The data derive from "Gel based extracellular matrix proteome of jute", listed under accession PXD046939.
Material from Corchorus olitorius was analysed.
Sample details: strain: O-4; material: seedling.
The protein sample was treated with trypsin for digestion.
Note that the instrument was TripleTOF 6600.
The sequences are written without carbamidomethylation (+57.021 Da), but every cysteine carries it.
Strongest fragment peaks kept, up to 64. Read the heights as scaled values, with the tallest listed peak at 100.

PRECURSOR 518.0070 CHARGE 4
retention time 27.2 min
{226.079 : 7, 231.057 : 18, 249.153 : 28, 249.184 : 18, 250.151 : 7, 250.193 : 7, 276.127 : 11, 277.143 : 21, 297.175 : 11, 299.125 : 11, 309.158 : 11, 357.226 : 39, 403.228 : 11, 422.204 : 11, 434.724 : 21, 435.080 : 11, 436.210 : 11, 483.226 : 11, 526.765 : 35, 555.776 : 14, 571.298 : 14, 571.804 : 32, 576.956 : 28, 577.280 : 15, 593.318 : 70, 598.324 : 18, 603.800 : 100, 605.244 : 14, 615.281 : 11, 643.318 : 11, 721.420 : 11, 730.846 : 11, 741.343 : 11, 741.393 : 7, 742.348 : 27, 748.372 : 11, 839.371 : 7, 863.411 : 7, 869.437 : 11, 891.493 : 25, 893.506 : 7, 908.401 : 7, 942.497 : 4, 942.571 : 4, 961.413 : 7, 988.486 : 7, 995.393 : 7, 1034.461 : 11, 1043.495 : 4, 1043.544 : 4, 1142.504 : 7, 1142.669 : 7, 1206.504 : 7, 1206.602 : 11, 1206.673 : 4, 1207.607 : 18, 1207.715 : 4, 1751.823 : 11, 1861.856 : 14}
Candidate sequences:
1) YIDDLKDPGPSM[Oxidation]KPYSAR	fairly high, 90%
Modifications: oxidation on M12
Chemical formula: C91H141N23O30S
Precursor error: +2.6 ppm
Share of listed intensity explained: 37%
Bonds covered: 6 of 17
Protein match: fructose-bisphosphatase (COLO4_14651, A0A1R3JRM5)
Organism: Corchorus olitorius
Order not fixed by the main ion series: Y1-K6, P8-G9, P10-S11, P14-R18
Annotated peaks:
{226.079 : 7 none, 231.057 : 18 none, 249.153 : 28 a2, 249.184 : 18 none, 250.151 : 7 none, 250.193 : 7 none, 276.127 : 11 none, 277.143 : 21 none, 297.175 : 11 none, 299.125 : 11 none, 309.158 : 11 none, 357.226 : 39 none, 403.228 : 11 none, 422.204 : 11 none, 434.724 : 21 y7²⁺, 435.080 : 11 none, 436.210 : 11 none, 483.226 : 11 none, 526.765 : 35 y9²⁺, 555.776 : 14 none, 571.298 : 14 none, 571.804 : 32 y11-CH4SO²⁺, 576.956 : 28 none, 577.280 : 15 none, 593.318 : 70 y5, 598.324 : 18 none, 603.800 : 100 y11²⁺, 605.244 : 14 none, 615.281 : 11 none, 643.318 : 11 none, 721.420 : 11 y6, 730.846 : 11 none, 741.343 : 11 none, 741.393 : 7 none, 742.348 : 27 none, 748.372 : 11 b6, 839.371 : 7 none, 863.411 : 7 b7, 869.437 : 11 none, 891.493 : 25 none, 893.506 : 7 none, 908.401 : 7 none, 942.497 : 4 none, 942.571 : 4 none, 961.413 : 7 none, 988.486 : 7 none, 995.393 : 7 none, 1034.461 : 11 none, 1043.495 : 4 none, 1043.544 : 4 none, 1142.504 : 7 none, 1142.669 : 7 none, 1206.504 : 7 none, 1206.602 : 11 y11, 1206.673 : 4 none, 1207.607 : 18 none, 1207.715 : 4 none, 1751.823 : 11 none, 1861.856 : 14 none}